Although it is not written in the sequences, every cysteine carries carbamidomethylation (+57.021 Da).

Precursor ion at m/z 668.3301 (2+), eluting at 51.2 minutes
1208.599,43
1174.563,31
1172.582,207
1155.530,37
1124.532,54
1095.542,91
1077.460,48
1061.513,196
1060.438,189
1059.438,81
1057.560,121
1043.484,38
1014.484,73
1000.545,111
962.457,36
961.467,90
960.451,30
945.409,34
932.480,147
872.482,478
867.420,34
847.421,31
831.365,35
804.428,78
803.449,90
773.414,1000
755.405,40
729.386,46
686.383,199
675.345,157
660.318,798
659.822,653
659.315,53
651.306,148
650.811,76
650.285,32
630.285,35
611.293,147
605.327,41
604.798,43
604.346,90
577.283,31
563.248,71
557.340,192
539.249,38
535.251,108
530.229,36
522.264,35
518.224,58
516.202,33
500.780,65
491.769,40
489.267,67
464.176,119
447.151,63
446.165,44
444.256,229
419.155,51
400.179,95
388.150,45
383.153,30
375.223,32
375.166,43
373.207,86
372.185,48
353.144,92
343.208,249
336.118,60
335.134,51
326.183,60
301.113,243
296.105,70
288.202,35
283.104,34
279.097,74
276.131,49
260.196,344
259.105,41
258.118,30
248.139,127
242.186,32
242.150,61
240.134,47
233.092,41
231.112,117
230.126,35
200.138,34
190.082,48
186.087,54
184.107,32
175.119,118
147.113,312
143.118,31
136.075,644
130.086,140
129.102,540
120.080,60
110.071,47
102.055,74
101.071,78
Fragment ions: 175.119 y(1) | 343.208 y(3) | 444.256 y(4) | 557.340 y(5) | 686.383 y(6) | 773.414 y(7) | 872.482 y(8) | 1000.545 y(9) | 1057.560 y(10) | 1172.582 y(11) | 279.097 b(2) | 336.118 b(3) | 464.176 b(4) | 563.248 b(5) | 326.183 y(3)-NH3 | 755.405 y(7)-H2O | 491.769 y(9)-H2O^2 | 446.165 b(4)-H2O | 447.151 b(4)-NH3 | 535.251 a(5) | 659.822 p-NH3^2 | 186.087 GQ internal | 301.113 N[Deamidated]GQ internal | 372.185 GQVS internal | 400.179 N[Deamidated]GQV internal | 101.071 imm(Q) | 102.055 imm(E) | 136.075 imm(Y) | 660.318 p-NH3^2 iso1
Assignment: YN[Deamidated]GQVSEITPAR (99%)
Mods: deamidation on N2
Molecular formula: C57H90N16O21
Precursor error: -0.7 ppm
Cleavages seen: 10 of 11
From protein: D-alanine--D-alanine ligase (ddl, A0AB37M5Z0)
Location: 235-246
Taxon: Bacteroides intestinalis
Observed mass: 1334.646 Da
Residues whose order the peaks leave open: P10-A11

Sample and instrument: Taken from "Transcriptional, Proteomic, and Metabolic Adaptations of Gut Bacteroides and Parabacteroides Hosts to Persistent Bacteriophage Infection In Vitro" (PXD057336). The proteins underwent trypsin digestion. Fragmentation: HCD; instrument: Orbitrap Exploris 480.